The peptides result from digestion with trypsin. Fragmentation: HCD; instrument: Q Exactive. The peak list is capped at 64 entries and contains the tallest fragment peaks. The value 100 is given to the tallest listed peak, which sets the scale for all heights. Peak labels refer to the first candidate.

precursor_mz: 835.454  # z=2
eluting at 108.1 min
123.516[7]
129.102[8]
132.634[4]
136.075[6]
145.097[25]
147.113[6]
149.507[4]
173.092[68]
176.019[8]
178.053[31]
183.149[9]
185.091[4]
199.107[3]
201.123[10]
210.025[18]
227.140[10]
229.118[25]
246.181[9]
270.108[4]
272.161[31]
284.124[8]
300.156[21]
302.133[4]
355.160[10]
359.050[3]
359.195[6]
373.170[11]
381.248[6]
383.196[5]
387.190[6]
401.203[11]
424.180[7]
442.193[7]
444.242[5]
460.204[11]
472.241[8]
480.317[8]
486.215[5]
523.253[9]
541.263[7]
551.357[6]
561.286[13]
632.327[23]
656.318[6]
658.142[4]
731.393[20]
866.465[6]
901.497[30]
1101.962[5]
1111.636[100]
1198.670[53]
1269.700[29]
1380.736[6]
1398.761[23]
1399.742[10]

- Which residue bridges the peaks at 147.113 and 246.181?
  The step is 99.068; valine (V) has residue mass 99.068 and matches it.

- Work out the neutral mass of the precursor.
  1668.893 Da, from (m/z − 1.00728) × 2.

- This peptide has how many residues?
  Length: 17 residues.

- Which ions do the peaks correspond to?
  129.102 [y1-H2O] | 145.097 [a2] | 147.113 [y1] | 173.092 [b2] | 185.091 [int(SP)] | 201.123 [int(VE-CO)] | 229.118 [int(VE)] | 246.181 [y2] | 272.161 [b3] | 300.156 [int(AVE)] | 381.248 [int(PIGL)] | 383.196 [b4-H2O] | 387.190 [int(VEAS)] | 401.203 [b4] | 444.242 [a5] | 472.241 [b5] | 480.317 [int(PIGLV)] | 541.263 [b6-H2O] | 551.357 [int(PIGLVA)] | 561.286 [y5] | 632.327 [y6] | 731.393 [y7] | 901.497 [y9] | 1111.636 [y11] | 1198.670 [y12] | 1269.700 [y13] | 1380.736 [y14-H2O]

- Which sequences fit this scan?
  TAVEASPIGLVAGEEVK [near certain]

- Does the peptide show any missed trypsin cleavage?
  The peptide contains none.

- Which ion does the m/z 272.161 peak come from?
  mz=272.161; ion=b3; description=the first 3 residues (TAV), charge 1+

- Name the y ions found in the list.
  y1, y2, y5, y6, y7, y9, y11, y12 and y13.

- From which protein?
  SET domain-containing protein (LtaPh_2702200, A0A640KKV1, Leishmania tarentolae), residues 27 to 43.